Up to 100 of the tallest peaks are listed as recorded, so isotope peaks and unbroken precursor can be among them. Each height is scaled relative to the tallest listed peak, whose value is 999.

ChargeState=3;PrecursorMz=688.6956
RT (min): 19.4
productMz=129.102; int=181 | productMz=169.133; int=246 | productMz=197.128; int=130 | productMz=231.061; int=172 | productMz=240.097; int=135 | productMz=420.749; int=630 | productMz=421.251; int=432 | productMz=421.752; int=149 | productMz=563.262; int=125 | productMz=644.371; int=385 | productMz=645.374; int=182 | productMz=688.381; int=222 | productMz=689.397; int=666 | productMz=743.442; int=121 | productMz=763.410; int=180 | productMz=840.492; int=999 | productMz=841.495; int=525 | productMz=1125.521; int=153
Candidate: EQQKPAVNDDVPVLQQQK (confidence 60%) or anything else (confidence 40%)
Explained peaks: y5 (644.371), y6 (743.442), y7 (840.492), y7 2+ (420.749), b10 (1125.521), b10 2+ (563.262), y1-H2O (129.102), b2-H2O (240.097), b7-H2O (763.410), internal-VP-CO (169.133), internal-VP (197.128), internal-DD (231.061), y7 2+ 13C (421.251), y7 2+ 13C2 (421.752), y5 13C (645.374), y7 13C (841.495)

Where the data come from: Metaproteomic analysis of biological traces recovered from historical garments to identify proteins from humans, microbes and other organisms. Thirteen textile samples were analysed. Experimental condition: material: biological traces on historical clothing; extract: SDS-PAGE single band, trypsin digest. Digest: trypsin. Instrument for these spectra: Orbitrap Astral.